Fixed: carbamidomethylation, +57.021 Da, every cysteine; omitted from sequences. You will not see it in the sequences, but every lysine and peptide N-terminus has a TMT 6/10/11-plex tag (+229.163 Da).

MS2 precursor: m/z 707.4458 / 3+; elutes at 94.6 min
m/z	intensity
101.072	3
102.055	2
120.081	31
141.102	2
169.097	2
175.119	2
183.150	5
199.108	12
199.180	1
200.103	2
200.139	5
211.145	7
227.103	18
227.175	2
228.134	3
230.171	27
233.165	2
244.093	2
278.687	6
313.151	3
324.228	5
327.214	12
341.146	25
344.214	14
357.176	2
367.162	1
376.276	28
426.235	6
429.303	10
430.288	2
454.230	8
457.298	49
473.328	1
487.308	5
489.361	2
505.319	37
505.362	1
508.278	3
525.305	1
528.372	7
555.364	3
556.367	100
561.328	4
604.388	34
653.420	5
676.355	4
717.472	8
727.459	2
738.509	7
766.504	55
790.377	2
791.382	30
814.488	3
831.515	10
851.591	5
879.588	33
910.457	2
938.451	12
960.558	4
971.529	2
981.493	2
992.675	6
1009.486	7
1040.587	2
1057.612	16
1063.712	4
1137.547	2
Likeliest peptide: NLVPLLLAPENLVEK - secure
Modifications: only the fixed ones | Chemical formula: C93[13C]8H172N20[15N]2O26 | Theoretical neutral mass: 2119.3022 Da | Mass error: +6.3 ppm | Intensity explained: 79% | Bonds covered: 14 of 14 | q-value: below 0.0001 | Protein: Atlastin-2 (Atl2, Q6PA06) | Residues: 326-340 | Protein's organism: Mus musculus | Stretches of unproven order: none
Matched peaks: 376.276 = y1, 505.319 = y2, 604.388 = y3, 717.472 = y4, 831.515 = y5, 960.558 = y6, 1057.612 = y7, 344.214 = b1, 457.298 = b2, 556.367 = b3, 653.420 = b4, 766.504 = b5, 879.588 = b6, 992.675 = b7, 1063.712 = b8, 487.308 = y2-H2O, 814.488 = y5-NH3, 1040.587 = y7-NH3, 429.303 = a2, 528.372 = a3, 738.509 = a5, 851.591 = a6, 141.102 = AP-CO internal, 169.097 = AP internal, 183.150 = PL-CO internal, 199.108 = PE-CO internal, 199.180 = LL-CO internal, 200.139 = NL-CO internal, 211.145 = PL internal, 227.103 = PE internal, 227.175 = LL internal, 228.134 = NL internal, 244.093 = EN internal, 324.228 = PLL internal, 341.146 = PEN internal, 357.176 = ENL internal, 454.230 = PENL internal, 102.055 = immonium E, 230.171 = intact tag

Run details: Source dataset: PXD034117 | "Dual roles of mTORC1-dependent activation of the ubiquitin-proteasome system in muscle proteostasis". This sample is of Mus musculus origin. The sample: material: skeletal muscle. The proteins underwent trypsin digestion. Mass spectrometer: Q Exactive HF.